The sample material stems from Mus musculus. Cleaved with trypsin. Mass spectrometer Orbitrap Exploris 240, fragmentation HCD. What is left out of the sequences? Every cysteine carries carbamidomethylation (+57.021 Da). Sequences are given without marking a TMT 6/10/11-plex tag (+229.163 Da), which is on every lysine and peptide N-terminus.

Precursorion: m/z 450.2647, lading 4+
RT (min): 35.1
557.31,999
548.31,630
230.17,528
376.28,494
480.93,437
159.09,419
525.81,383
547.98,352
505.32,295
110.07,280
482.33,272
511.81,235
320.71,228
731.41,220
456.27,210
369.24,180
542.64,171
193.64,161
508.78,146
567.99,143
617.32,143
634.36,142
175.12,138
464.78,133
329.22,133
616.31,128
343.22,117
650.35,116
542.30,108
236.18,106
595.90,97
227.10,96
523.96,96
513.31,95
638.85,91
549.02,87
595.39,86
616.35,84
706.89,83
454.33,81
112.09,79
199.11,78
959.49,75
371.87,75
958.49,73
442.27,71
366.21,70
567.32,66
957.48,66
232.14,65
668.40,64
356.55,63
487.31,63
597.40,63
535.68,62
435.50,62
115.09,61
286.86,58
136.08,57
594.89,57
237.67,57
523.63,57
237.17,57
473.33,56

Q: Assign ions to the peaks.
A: 376.28 -> y1; 505.32 -> y2; 634.36 -> y3; 731.41 -> y4; 366.21 -> y4(2+); 508.78 -> y6(2+); 557.31 -> y7(2+); 371.87 -> y7(3+); 650.35 -> y8(2+); 706.89 -> y9(2+); 193.64 -> b1(2+); 343.22 -> b3(2+); 456.27 -> b5(2+); 356.55 -> b6(3+); 487.31 -> y2-H2O; 616.35 -> y3-H2O; 482.33 -> b2-NH3; 668.40 -> b3-NH3; 525.81 -> b6-NH3(2+); 638.85 -> b8-NH3(2+); 199.11 -> internal-PE-CO; 227.10 -> internal-PE; 112.09 -> imm(R-NH3); 159.09 -> imm(W); 230.17 -> cleaved tag

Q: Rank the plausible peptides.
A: RLWPERPEEK
Estimated confidence: 0.99

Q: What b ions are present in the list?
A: b1, b3, b5 and b6.